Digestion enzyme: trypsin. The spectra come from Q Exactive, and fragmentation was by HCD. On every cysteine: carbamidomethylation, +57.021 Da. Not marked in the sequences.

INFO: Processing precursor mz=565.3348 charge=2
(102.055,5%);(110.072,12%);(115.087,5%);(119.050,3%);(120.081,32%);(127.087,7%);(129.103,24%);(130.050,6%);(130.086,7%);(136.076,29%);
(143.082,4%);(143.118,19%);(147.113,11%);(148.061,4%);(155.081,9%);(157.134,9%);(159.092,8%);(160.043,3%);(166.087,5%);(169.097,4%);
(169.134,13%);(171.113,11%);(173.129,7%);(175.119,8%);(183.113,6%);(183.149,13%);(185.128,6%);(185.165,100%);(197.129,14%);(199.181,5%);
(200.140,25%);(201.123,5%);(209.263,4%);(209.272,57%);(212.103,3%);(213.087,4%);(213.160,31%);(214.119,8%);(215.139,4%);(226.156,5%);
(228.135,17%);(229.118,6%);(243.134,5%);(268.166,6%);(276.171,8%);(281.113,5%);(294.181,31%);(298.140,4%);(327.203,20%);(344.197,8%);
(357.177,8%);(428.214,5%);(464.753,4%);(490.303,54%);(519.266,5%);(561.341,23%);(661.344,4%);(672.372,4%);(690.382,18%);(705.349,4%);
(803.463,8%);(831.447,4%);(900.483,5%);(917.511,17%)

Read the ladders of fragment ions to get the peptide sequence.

The precursor ion (m/z 565.3348, charge 2+) has a neutral mass of 1128.655 Da.

For the y series, read from the C-terminus and start from water plus a proton (19.018):
y1 147.113: +128.095 = K
y2 294.181: +147.068 = F
y4 490.303: +196.122 = a gap, perhaps P + V
y5 561.341: +71.038 = A
y6 690.382: +129.041 = E
y7 803.463: +113.081 = L/I
y8 917.511: +114.048 = N
Beyond the last y ion, up to the whole peptide (MH+): 212.15 = a gap, perhaps L/I + V

b ladder, read from the N-terminal end, beginning with a proton (1.007):
b2 213.160: +212.153 = a gap, perhaps L/I + V
b3 327.203: +114.043 = N

So far the sequence reads (212.153 Da)NLEA(196.122 Da)FK, with masses in place of the unread parts. Leu and Ile weigh the same, so both are written L.

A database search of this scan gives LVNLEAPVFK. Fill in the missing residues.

Gap 212.153 -> LV (212.152)
Gap 196.122 -> PV (196.121)
Peptide mass: 1128.654 Da (calculated).

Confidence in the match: near certain, 99%
Fragment ions:
mz,ion
102.06,E immonium
120.08,F immonium
129.10,y1-H2O
130.09,y1-NH3
147.11,y1
169.10,internal-AP
169.13,internal-PV-CO
185.17,a2
197.13,internal-PV
200.14,internal-NL-CO
213.16,b2
214.12,internal-VN
215.14,internal-LE-CO
228.14,internal-NL
243.13,internal-LE
268.17,internal-APV
276.17,y2-H2O
294.18,y2
298.14,internal-EAP
327.20,b3
344.20,internal-PVF
357.18,internal-NLE
428.21,internal-NLEA
490.30,y4
561.34,y5
672.37,y6-H2O
690.38,y6
803.46,y7
900.48,y8-NH3
917.51,y8